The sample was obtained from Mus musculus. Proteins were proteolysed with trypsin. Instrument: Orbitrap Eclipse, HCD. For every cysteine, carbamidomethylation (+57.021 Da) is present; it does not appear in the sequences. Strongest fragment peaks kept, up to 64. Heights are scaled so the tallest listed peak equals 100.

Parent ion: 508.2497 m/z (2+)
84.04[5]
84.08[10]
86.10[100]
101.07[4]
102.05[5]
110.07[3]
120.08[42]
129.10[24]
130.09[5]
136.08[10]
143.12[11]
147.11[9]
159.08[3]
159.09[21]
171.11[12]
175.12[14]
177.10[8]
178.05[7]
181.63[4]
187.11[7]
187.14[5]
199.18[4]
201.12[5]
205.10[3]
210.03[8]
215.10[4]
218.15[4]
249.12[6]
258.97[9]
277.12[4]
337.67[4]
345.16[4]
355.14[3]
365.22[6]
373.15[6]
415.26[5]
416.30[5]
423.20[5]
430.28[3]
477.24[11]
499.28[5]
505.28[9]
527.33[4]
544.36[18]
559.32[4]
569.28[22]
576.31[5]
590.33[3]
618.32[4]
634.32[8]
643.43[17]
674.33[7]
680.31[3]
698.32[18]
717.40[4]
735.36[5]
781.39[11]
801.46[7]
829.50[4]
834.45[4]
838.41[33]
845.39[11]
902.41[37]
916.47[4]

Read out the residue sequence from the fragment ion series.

Taking the precursor at m/z 508.2497 with its charge of 2+, we get a neutral mass of 1014.485 Da.

y series read C-terminus first; origin at water plus a proton (19.018):
y1 147.11: +128.09 = K
y2 218.15: +71.04 = A
y3 365.22: +147.07 = F
y5 569.28: +204.06 = maybe G + M(+15.99); order not shown
y6 698.32: +129.04 = E
y7 845.39: +147.07 = F
y8 902.41: +57.02 = G
Between the last y ion and the whole peptide (MH+): 113.08 = L/I

Combined: LGFE<204.06>FAK. These steps give only the mass of each gap. L = Leu or Ile.

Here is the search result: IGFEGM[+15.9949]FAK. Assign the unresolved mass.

GM[+15.9949] weighs 204.057, for the gap of 204.06.
Calculated mass 1014.484 Da; observed 1014.485 Da.

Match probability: 99%
Peak assignments: y(1) (147.11); y(2) (218.15); y(3) (365.22); y(5) (569.28); y(6) (698.32); y(7) (845.39); y(7)^2 (423.20); y(8) (902.41); b(2) (171.11); y(1)-18 (129.10); y(1)-17 (130.09); y(2)-17 (201.12); y(5)-64 (505.28); y(6)-64 (634.32); y(6)-18 (680.31); y(7)-64 (781.39); y(8)-64 (838.41); a(2) (143.12); int. GF-28 (177.10); int. GF (205.10); int. FE-28 (249.12); int. FE (277.12); imm(E-18) (84.04); imm(K-17) (84.08); imm(L/I) (86.10); imm(E) (102.05); imm(F) (120.08)